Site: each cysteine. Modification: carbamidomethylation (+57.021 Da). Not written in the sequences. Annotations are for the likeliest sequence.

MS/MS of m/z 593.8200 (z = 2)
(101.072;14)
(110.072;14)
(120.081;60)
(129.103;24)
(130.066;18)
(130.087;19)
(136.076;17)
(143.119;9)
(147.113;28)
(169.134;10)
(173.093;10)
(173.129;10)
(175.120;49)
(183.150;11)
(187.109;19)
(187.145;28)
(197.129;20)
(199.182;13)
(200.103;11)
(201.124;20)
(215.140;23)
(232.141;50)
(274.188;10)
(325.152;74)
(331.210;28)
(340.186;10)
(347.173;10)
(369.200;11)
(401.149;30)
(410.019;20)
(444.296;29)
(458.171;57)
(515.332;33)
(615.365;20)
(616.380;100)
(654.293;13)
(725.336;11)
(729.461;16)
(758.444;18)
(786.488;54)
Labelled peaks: 175.120 (y(1)), 232.141 (y(2)), 331.210 (y(3)), 444.296 (y(4)), 515.332 (y(5)), 616.380 (y(6)), 729.461 (y(7)), 786.488 (y(8)), 401.149 (b(4)), 458.171 (b(5)), 654.293 (b(7)-H2O), 725.336 (b(8)-H2O), 173.093 (internal TA), 187.145 (internal LT-CO), 197.129 (internal LT-H2O), 215.140 (internal LT), 101.072 (immonium Q)
Ranked matches: {"(pyro)-QTGMGLTALVGR": 0.99}
Formula: C50H87N15O16S
Monoisotopic mass: 1185.6176 Da
Precursor mass error: +6.6 ppm
Intensity explained: 55%
From protein: Solute carrier family 22 member 7 (SLC22A7, Q9Y694)
Position in protein: 463-474
Taxon: Homo sapiens
Neutral mass: 1185.625 Da

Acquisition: Sample: Homo sapiens. Protein digestion was performed with trypsin. Fragmentation = HCD.